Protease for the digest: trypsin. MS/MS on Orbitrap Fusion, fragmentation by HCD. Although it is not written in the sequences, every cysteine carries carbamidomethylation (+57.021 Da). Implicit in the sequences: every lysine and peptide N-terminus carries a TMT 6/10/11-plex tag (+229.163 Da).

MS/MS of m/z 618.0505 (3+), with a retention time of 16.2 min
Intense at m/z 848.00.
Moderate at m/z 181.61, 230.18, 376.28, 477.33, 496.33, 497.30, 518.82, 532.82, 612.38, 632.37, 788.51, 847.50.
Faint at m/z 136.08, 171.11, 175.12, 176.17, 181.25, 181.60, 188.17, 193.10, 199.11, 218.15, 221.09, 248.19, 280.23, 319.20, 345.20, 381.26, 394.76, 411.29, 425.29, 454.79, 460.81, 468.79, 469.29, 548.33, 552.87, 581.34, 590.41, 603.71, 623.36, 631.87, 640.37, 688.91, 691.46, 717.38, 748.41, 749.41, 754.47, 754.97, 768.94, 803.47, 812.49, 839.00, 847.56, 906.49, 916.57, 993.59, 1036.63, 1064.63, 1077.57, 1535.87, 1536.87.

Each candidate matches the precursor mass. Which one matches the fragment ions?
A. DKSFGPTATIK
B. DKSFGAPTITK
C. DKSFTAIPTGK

Candidate B: DKSFGAPTITK.

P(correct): 0.99
Peak annotations: b1 at 345.20, y1 at 376.28, y5^2+ at 394.76, b4^2+ at 468.79, y2 at 477.33, b5^2+ at 497.30, b6^2+ at 532.82, b7^2+ at 581.34, y3 at 590.41, precursor-17^3+ at 612.38, b8-17^2+ at 623.36, b8^2+ at 631.87, y4 at 691.46, y10^2+ at 754.47, y10^2+ 13C at 754.97, y5 at 788.51, y7 at 916.57, b5 at 993.59, a6 at 1036.63, b6 at 1064.63